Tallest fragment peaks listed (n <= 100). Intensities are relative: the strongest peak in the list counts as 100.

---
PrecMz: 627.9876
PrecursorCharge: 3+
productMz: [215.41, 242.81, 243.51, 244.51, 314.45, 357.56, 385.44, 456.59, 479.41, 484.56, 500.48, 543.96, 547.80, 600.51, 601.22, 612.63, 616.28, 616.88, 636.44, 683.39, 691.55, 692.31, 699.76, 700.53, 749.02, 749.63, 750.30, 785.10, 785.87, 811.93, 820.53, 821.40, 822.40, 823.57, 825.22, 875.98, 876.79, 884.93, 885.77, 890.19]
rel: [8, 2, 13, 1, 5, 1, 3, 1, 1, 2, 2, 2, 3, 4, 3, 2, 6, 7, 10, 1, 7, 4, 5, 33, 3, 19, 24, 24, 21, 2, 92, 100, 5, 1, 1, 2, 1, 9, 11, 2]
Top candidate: LEAAVQAIETVDHC[+57.0215]LGR
ID confidence: near certain
PTMs: carbamidomethylation on C14
Chemical formula: C79H132N24O27S
Intensity explained: 41%
Source protein: 2,3-bisphosphoglycerate-independent phosphoglycerate mutase (gpmI, B1XJ47)
Location: 406-422
Order not shown by the fragments: Q6-A7, I8-R17
Matched peaks:
215.41  a2 or y2-NH3
243.51  b2
314.45  b3
385.44  b4
484.56  b5
600.51  y10^2
749.63  y13^2
785.10  y14^2
820.53  y15^2
884.93  y16^2

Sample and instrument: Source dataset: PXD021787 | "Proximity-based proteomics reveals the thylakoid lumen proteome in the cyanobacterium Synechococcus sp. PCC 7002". Species listed for the study: Synechococcus sp. and Picosynechococcus sp. PCC 7002. Experimental condition: strain: PCC 7002; material: cells; medium: A+ medium, 37 °C, continuous light; treatment: biotin-phenol 2.5 mM 30 min then H2O2 10 mM 1 min (APEX2 labelling); extract: streptavidin enrichment of biotinylated proteins, on-bead trypsin digest. Enzyme used for proteolysis: trypsin. MS used: Q Exactive HF-X. The fragment scans are low resolution (about ±0.5 m/z).